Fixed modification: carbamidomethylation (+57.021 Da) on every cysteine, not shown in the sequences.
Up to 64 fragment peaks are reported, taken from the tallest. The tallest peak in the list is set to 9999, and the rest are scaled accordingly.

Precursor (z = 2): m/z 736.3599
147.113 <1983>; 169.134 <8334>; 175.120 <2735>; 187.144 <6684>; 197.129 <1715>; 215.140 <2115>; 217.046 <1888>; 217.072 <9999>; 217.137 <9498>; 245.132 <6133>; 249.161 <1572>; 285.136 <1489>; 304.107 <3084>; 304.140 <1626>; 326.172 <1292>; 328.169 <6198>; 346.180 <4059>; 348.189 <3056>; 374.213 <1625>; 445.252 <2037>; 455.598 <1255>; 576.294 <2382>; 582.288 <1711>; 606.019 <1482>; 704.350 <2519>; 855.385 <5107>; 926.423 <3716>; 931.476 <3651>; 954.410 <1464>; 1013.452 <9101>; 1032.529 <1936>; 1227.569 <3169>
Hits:
1. IMTISAGDTYASNK [0.99]
Mods: none | Formula: C62H102N16O23S | Theoretical neutral mass: 1470.7024 Da | Precursor error: +1.9 ppm | From protein: Plakophilin-2 (PKP2, A4IF71) | Species: Bos taurus | Order not fixed by the main ion series: I1-M2, G7-T9, Y10-A11, S12-N13
Ions assigned:
* 147.11 = y(1)
* 187.14 = int. TI-CO
* 197.13 = int. TI-H2O
* 215.14 = int. TI
* 217.14 = a(2)
* 245.13 = b(2)
* 328.17 = b(3)-H2O
* 346.18 = b(3)
* 348.19 = y(3)
* 582.29 = y(5)
* 855.39 = y(8)
* 926.42 = y(9)
* 1013.45 = y(10)

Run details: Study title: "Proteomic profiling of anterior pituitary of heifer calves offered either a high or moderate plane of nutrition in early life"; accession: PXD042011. In terms of species, the sample is from Bos taurus. Experimental condition: material: anterior pituitary; time: 21 weeks of age. Enzymatic digestion was performed using trypsin. Recorded with HCD fragmentation (instrument: Q Exactive HF).